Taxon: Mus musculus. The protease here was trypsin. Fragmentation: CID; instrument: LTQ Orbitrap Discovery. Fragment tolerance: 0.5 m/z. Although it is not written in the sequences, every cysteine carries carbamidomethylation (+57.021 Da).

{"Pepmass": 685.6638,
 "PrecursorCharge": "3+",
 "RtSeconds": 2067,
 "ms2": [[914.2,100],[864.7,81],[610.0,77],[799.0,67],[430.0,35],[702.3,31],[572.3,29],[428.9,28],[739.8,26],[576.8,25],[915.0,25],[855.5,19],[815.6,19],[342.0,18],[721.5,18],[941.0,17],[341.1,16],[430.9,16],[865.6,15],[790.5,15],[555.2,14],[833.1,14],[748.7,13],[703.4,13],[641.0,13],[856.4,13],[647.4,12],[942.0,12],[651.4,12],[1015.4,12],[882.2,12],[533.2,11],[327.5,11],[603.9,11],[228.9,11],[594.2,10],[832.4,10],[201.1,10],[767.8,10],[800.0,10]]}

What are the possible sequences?
DIVMTQSHKFM[Oxidation]STSVGDR
Chance of being right: 0.99
Competing matches: nothing close

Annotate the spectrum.
533.2: y5 | 721.5: y7 | 1015.4: y9 | 572.3: y10^2+ | 641.0: y11^2+ | 748.7: y13^2+ | 799.0: y14^2+ | 864.7: y15^2+ | 576.8: y15^3+ | 914.2: y16^2+ | 610.0: y16^3+ | 647.4: y17^3+ | 228.9: b2 | 594.2: b10^2+ | 941.0: b17^2+ | 702.3: b12-18^2+ | 201.1: a2

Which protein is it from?
Immunoglobulin kappa chain variable 6-17 (Igkv6-17, P01633), residues 42 to 59; the same sequence is also encoded elsewhere (other genes: 2).

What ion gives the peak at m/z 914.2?
m/z 914.2 is due to y16^2+, that is, the last 16 residues (VMTQSHKFMSTSVGDR), charge 2+.